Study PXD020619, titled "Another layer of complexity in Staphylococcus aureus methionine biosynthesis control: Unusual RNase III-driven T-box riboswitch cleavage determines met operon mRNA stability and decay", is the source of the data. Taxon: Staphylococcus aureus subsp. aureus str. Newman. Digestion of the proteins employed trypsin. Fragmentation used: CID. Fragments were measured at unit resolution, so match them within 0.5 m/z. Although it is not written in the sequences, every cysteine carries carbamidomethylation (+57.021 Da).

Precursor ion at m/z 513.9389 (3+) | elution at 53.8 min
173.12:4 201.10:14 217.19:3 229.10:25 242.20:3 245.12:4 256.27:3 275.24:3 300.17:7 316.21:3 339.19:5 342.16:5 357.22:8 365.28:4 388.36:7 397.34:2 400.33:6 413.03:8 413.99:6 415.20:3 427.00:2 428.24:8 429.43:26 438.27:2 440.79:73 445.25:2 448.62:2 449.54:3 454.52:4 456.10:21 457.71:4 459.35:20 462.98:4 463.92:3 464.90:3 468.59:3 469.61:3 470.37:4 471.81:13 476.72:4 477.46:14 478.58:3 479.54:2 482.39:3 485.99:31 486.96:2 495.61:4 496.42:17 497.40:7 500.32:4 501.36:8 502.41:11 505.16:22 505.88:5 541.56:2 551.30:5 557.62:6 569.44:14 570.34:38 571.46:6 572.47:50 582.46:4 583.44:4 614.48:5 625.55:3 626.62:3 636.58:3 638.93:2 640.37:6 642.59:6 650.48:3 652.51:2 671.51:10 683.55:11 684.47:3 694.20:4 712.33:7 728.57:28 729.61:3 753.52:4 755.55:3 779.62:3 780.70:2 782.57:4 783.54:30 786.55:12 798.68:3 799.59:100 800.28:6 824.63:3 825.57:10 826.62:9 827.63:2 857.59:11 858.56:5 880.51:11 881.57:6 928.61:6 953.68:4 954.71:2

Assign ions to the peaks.
y5 570.34
y6 +I 683.55
b2 +HH 275.24
b3 +I 388.36
b4 +I 501.36
b5 +I 614.48
b7 +DQ 857.59
b7(2+) 429.43
b8(2+) +I 485.99
y4-17 496.42
y4-17+i 497.40
y5+i 571.46
y6+i 684.47
b7+i 858.56

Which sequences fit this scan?
HHIIIDQIGDENK(+8.01) (very strong)

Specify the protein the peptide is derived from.
Uncharacterized protein (NWMN_0576, A0A0H3K7A0), residues 134 to 146.

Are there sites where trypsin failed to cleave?
Zero missed sites.

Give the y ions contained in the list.
y5 and y6.

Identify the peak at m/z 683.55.
m/z 683.55 is due to y6, that is, the last 6 residues (IGDENK), charge 1+.